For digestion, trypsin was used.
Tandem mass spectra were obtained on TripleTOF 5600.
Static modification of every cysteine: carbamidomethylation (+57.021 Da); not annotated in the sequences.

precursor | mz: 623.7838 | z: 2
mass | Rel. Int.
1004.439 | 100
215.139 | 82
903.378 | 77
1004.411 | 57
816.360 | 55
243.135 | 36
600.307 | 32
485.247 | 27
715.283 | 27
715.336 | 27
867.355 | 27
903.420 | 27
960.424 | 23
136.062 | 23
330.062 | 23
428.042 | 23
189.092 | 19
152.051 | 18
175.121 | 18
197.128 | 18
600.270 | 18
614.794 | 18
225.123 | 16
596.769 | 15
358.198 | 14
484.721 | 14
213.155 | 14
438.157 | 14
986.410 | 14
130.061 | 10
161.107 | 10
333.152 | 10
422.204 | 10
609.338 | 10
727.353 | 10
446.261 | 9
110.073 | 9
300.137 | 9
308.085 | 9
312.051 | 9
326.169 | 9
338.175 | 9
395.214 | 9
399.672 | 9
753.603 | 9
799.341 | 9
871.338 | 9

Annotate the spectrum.
* 175.12 = y1+
* 485.25 = y3+
* 600.27 = y4+
* 816.36 = y6+
* 903.38 = y7+
* 1004.44 = y8+
* 243.14 = b2+
* 799.34 = y6-NH3+
* 399.67 = y6-H2O++
* 986.41 = y8-H2O+
* 225.12 = b2-H2O+
* 326.17 = b3-H2O+
* 215.14 = a2+

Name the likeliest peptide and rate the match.
1) EITSTDDFYR	0.99